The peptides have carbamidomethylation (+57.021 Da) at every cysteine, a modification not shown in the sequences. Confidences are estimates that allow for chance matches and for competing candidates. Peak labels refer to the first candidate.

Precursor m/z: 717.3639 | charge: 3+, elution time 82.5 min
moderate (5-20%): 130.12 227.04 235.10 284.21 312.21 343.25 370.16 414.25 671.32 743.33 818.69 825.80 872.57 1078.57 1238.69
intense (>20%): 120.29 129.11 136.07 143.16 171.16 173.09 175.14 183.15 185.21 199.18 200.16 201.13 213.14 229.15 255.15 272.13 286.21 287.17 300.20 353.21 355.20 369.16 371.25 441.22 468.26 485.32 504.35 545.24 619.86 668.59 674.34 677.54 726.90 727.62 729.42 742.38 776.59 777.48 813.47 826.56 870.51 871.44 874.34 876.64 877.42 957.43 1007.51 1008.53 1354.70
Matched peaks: 175.14 -> y1 +R, 272.13 -> y2 +P, 343.25 -> y3 +A, 414.25 -> y4 +A, 485.32 -> y5 +A, 671.32 -> y6 +W, 742.38 -> y7 +A, 813.47 -> y8 +A, 870.51 -> y9 +G, 1007.51 -> y10 +H, 504.35 -> y10(2+), 1078.57 -> y11 +A, 1238.69 -> y12 +C, 619.86 -> y12(2+), 677.54 -> y13(2+) +D, 726.90 -> y14(2+) +V, 776.59 -> y15(2+) +V, 825.80 -> y16(2+) +V, 876.64 -> y17(2+) +T, 229.15 -> b2 +LD, 286.21 -> b3 +G, 300.20 -> b6(2+) +LTV, 255.15 -> y2-NH3, 468.26 -> y5-NH3, 201.13 -> a2, 871.44 -> y9 isotope, 1008.53 -> y10 isotope
Peptide matches: {"LDGLTVVVDCAHGAAWAAAPR": "99%"}
Mods: only the fixed ones
Calculated mass: 2149.0739 Da
Precursor error: -1.9 ppm
Explained intensity: 52%
Backbone bonds with an ion: 19 of 20
Protein match: Phosphoglucosamine mutase (glmM, A0QSQ1)
Position in protein: 179-199
Species: Mycolicibacterium smegmatis

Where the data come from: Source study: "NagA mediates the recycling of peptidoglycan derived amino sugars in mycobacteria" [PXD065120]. Organism of origin: Mycolicibacterium smegmatis. The digesting enzyme was trypsin. The measurements were made on Orbitrap Fusion. Low-resolution MS/MS; allow 0.5 m/z on fragment masses.